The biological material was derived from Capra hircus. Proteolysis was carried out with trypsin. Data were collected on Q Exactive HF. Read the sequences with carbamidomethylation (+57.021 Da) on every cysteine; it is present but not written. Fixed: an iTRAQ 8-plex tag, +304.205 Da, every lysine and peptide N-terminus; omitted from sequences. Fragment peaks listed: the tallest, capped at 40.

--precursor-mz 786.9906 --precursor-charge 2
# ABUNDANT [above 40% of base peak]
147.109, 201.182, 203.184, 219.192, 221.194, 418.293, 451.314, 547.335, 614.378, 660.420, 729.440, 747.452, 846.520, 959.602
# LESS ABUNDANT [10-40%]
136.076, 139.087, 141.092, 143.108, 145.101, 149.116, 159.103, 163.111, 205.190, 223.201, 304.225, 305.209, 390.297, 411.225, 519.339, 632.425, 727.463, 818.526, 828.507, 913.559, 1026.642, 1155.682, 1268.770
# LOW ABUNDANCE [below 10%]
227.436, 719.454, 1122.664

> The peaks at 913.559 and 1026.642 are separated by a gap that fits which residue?
Here the gap is 113.083, a match for leucine or isoleucine (L/I) with its residue mass of 113.084.

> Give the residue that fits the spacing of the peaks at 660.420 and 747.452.
The separation is 87.032, consistent with serine (S) at residue mass 87.032.

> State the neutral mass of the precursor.
1571.967 Da, calculated as (m/z − 1.00728) × 2.

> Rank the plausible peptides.
LELSVLYK
Certainty: confident, 99%

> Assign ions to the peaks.
m/z 136.076: immonium Y
m/z 305.209: tag ion
m/z 390.297: a1
m/z 418.293: b1
m/z 451.314: y1
m/z 519.339: a2
m/z 547.335: b2
m/z 614.378: y2
m/z 632.425: a3
m/z 660.420: b3
m/z 719.454: a4
m/z 727.463: y3
m/z 729.440: b4-H2O
m/z 747.452: b4
m/z 818.526: a5
m/z 828.507: b5-H2O
m/z 846.520: b5
m/z 913.559: y5
m/z 959.602: b6
m/z 1026.642: y6
m/z 1122.664: b7
m/z 1155.682: y7

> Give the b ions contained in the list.
b1, b2, b3, b4, b5, b6 and b7.